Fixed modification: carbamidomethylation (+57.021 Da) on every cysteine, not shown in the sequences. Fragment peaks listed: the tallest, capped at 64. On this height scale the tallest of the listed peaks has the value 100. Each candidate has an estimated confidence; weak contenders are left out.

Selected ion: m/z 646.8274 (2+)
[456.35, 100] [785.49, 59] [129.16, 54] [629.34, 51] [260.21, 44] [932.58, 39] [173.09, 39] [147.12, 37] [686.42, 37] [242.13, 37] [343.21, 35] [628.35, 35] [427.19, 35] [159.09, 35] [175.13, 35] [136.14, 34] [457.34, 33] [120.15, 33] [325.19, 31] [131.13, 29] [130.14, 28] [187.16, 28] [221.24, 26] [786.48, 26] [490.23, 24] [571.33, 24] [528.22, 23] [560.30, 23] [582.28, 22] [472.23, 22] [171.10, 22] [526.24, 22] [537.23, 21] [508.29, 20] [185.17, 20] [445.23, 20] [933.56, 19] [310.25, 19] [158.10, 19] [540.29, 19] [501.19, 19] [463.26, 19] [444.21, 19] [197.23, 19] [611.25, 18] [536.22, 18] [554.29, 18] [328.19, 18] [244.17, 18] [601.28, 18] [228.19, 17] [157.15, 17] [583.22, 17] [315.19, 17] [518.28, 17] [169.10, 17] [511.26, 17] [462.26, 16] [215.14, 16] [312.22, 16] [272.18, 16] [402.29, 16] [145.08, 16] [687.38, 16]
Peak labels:
  120.15 imm. F
  129.16 y1-H2O
  145.08 a2
  147.12 y1
  173.09 b2
  242.13 b3-H2O or y2-H2O
  260.21 y2
  343.21 b4-H2O
  456.35 y4
  457.34 y4 13C
  490.23 b5-H2O
  508.29 b5
  571.33 y5
  686.42 y6
  687.38 y6 13C
  785.49 y7
  786.48 y7 13C
  932.58 y8
  933.56 y8 13C
Peptide call: DGSTFVDDPVIK
Chance of being right: 0.99
Runners-up: none close
Elemental formula: C57H89N13O21
Calculated mass: 1291.6296 Da
Error: +8.2 ppm
Intensity explained: 41%
Bonds covered: 8 of 11
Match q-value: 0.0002
Protein match: CCT-theta (Tb10.6k15.2330, Q38AE5)
Location: 14-25
Observed mass: 1291.640 Da
Residues whose order the peaks leave open: D1-G2, S3-T4, P9-V10

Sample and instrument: The sample derives from Trypanosoma brucei. Sample conditions: strain: procyclic form 29-13; material: mitochondrial extract; extract: streptavidin pulldown of biotinylated proteins; genotype: RESC8-TurboID, RESC14 RNAi. Protein cleavage by trypsin. Fragment spectra were generated by HCD and measured on Orbitrap Fusion Lumos. Fragment tolerance: 0.5 m/z.